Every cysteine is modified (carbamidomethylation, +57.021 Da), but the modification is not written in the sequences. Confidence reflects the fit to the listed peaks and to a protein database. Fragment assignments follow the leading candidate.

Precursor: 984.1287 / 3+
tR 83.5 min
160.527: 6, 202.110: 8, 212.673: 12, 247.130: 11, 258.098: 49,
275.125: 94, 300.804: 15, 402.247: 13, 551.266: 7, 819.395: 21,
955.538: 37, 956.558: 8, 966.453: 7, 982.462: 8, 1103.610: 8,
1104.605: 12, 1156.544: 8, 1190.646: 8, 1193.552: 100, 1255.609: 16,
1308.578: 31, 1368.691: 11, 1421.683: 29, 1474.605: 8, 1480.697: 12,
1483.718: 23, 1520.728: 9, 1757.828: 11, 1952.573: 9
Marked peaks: {"402.247": "y4+", "819.395": "y8+", "982.462": "y9+", "1193.552": "y11+", "1308.578": "y12+", "1421.683": "y13+", "1520.728": "y14+", "275.125": "b2+", "1757.828": "b16+", "1156.544": "y22-NH3++", "247.130": "a2+"}
Possible peptides:
* HHPYSEHVGGDTLVLDPNYSQSDLGGR: high
PTMs: none
Formula: C127H188N38O44
Mass error: +0.0 ppm
Intensity explained: 57%
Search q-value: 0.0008
Taxon: Rattus norvegicus
Neutral mass: 2949.364 Da

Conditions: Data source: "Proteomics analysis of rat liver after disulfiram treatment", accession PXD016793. Species of origin: Rattus norvegicus. Recorded for this sample: strain: Sprague-Dawley; material: liver; treatment: none (standard diet alone); dose: 0 mg/kg body weight; medium: standard diet; time: 12 weeks. The peptides result from digestion with trypsin. Acquisition details: instrument Q Exactive, fragmentation HCD.